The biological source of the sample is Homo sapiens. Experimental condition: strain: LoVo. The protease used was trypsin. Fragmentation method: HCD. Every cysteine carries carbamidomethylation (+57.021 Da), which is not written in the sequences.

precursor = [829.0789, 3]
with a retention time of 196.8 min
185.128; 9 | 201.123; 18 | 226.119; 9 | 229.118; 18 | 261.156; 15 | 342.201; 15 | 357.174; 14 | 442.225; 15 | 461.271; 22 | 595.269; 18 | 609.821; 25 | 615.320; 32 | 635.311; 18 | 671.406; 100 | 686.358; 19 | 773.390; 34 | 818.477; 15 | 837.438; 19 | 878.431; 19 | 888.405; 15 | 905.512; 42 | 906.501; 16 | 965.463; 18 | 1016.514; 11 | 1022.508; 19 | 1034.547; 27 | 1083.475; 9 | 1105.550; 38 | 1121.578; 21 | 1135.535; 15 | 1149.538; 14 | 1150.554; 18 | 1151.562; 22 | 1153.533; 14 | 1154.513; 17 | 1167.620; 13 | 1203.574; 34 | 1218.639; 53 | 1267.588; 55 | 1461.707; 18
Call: LADSSLHLN[+0.9840]GGSNPSESFPLSLNK
Chance of being right: 0.85
Runners-up: -
PTMs: deamidation on N9
Formula: C107H169N29O39
Calculated monoisotopic mass: 2484.2132 Da
Mass error: +0.7 ppm
Explained intensity: 51%
Bond coverage: 11 of 23
Protein's organism: Homo sapiens
Precursor neutral mass: 2484.215 Da
Stretches of unproven order: L1-A2, D3-L8, N9-S12, P19-L20, S21-L22, N23-K24
Assignments:
185.128; 9 "b2" | 201.123; 18 "internal SL" | 226.119; 9 "n/a" | 229.118; 18 "internal LN[+0.9840]" | 261.156; 15 "y2" | 342.201; 15 "n/a" | 357.174; 14 "n/a" | 442.225; 15 "n/a" | 461.271; 22 "y4" | 595.269; 18 "n/a" | 609.821; 25 "y11^2" | 615.320; 32 "n/a" | 635.311; 18 "n/a" | 671.406; 100 "y6" | 686.358; 19 "n/a" | 773.390; 34 "n/a" | 818.477; 15 "y7" | 837.438; 19 "b8" | 878.431; 19 "n/a" | 888.405; 15 "n/a" | 905.512; 42 "y8" | 906.501; 16 "n/a" | 965.463; 18 "n/a" | 1016.514; 11 "n/a" | 1022.508; 19 "n/a" | 1034.547; 27 "y9" | 1083.475; 9 "n/a" | 1105.550; 38 "n/a" | 1121.578; 21 "y10" | 1135.535; 15 "b12-H2O" | 1149.538; 14 "n/a" | 1150.554; 18 "n/a" | 1151.562; 22 "n/a" | 1153.533; 14 "b12" | 1154.513; 17 "n/a" | 1167.620; 13 "n/a" | 1203.574; 34 "n/a" | 1218.639; 53 "y11" | 1267.588; 55 "b13" | 1461.707; 18 "n/a"